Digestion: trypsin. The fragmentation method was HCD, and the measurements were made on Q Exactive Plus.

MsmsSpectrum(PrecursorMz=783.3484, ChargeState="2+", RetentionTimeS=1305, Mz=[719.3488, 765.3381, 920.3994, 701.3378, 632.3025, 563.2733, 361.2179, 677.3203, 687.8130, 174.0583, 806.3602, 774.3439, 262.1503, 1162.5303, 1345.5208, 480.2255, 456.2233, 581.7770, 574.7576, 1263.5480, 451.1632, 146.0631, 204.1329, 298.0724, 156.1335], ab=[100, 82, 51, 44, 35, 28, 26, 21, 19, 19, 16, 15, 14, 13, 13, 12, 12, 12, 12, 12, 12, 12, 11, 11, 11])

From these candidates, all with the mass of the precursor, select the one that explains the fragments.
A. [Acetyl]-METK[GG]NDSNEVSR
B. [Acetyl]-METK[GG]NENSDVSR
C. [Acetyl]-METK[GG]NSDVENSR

B
Match counts for b and y ions: 8 for A, 10 for B and 7 for C.

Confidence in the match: secure
Fragment assignments: 146.0631 a1; 174.0583 b1; 262.1503 y2; 361.2179 y3; 563.2733 y5; 581.7770 y9 2+; 632.3025 y10 2+; 677.3203 y6; 687.8130 y11-H2O 2+; 774.3439 p-H2O 2+; 806.3602 y7; 920.3994 y8; 1162.5303 y9